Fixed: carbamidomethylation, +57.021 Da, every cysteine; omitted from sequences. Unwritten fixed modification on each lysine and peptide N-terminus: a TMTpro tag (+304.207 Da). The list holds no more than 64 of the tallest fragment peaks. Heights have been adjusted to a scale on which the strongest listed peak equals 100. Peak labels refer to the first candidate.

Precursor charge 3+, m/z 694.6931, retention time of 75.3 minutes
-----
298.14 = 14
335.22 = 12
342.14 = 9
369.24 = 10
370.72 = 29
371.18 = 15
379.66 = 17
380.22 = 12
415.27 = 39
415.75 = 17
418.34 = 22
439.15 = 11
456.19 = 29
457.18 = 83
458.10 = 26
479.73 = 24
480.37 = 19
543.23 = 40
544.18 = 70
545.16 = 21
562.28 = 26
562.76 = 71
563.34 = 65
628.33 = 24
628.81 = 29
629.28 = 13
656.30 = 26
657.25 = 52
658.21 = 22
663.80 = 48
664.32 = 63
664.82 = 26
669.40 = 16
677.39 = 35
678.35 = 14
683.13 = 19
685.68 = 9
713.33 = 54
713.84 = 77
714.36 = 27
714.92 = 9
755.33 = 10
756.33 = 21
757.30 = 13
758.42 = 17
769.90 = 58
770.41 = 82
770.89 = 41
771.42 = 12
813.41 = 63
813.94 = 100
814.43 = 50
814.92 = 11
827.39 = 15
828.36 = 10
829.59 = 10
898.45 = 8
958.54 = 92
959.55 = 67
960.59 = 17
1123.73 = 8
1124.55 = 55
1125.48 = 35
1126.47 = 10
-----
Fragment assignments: 342.14 y3 +GEH; 457.18 y4 +N[Deamidated]; 544.18 y5 +S; 657.25 y6 +I; 756.33 y7 +V; 827.39 y8 +A; 898.45 y9 +A; 1124.55 y11 +PE; 562.76 y11^2; 418.34 b1 +L; 758.42 b5; 829.59 b6 +A; 958.54 b7 +E; 628.81 b10^2 +PEA; 664.32 b11^2 +A; 713.84 b12^2 +V; 770.41 b13^2 +I; 813.94 b14^2 +S; 439.15 y4-H2O; 669.40 b4-H2O; 458.10 y4 13C; 545.16 y5 13C; 658.21 y6 13C; 828.36 y8 13C; 959.55 b7 13C; 1125.48 y11 13C
Suggested sequence: LPATAAEPEAAVISN[Deamidated]GEH
Conf.: moderate
Other contenders: -
Measured neutral mass: 2081.057 Da

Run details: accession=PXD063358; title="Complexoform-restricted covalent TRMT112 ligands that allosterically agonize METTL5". Sampled organism(s): Homo sapiens. Sample conditions: strain: Ramos; material: cells; extract: streptavidin enrichment of probe-labelled proteins (protein-directed ABPP); method: TMT multiplex, MS3, Orbitrap; multiplexed conditions: DMSO or competitors FWG-1A, FWG-1B, FWG-2A, FWG-2B (50 µM, 3 h) followed by alkyne probes FWG-3A, FWG-3B, FWG-4A, FWG-4B (10 µM, 1 h); fraction: 04. The digest was prepared with trypsin. MS2 fragmentation method: CID. Fragment m/z values are accurate only to about 0.5.